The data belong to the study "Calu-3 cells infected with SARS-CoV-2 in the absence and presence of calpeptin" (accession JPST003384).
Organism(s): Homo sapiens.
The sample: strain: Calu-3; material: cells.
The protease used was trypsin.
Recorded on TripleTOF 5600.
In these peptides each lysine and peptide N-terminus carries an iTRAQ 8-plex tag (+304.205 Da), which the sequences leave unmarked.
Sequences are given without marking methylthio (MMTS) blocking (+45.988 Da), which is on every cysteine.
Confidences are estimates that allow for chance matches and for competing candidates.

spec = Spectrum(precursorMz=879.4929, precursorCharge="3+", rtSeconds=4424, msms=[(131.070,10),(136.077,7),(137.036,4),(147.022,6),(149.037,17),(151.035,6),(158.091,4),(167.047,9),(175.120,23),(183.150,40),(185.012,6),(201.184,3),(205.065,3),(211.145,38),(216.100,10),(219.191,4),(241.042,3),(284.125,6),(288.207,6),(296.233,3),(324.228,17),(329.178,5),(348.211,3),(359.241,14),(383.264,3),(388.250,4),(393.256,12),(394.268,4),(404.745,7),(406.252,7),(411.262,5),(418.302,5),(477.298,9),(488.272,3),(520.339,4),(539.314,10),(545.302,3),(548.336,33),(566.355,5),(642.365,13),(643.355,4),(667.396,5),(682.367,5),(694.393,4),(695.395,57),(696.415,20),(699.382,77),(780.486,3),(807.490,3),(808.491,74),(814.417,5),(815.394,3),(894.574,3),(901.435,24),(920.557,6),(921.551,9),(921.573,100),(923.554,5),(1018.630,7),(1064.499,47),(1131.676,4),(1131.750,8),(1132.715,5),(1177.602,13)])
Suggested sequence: TAAFLLPILSQIYSDGPGEALR [high]
Chemical formula: C114[13C]7H194N29[15N]O35
Mass error: +1.5 ppm
Intensity explained: 74%
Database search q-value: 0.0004
Protein: ATP-dependent RNA helicase DDX3X (DDX3X, O00571)
Neutral mass: 2635.457 Da
Residues whose order the peaks leave open: I8-Q11, G18-E19
Peak assignments: immonium Y at 136.077, y1-NH3 at 158.091, y1 at 175.120, int LP-CO at 183.150, int LP at 211.145, int SQ at 216.100, int PGE at 284.125, y2 at 288.207, int LLP at 324.228, y3 at 359.241, b1 at 406.252, int PILS at 411.262, b2 at 477.298, a3 at 520.339, y5 at 545.302, b3 at 548.336, y6 at 642.365, b4 at 695.395, y7 at 699.382, b5 at 808.491, y8 at 814.417, y9 at 901.435, b6 at 921.573, b7 at 1018.630, y10 at 1064.499, y11 at 1177.602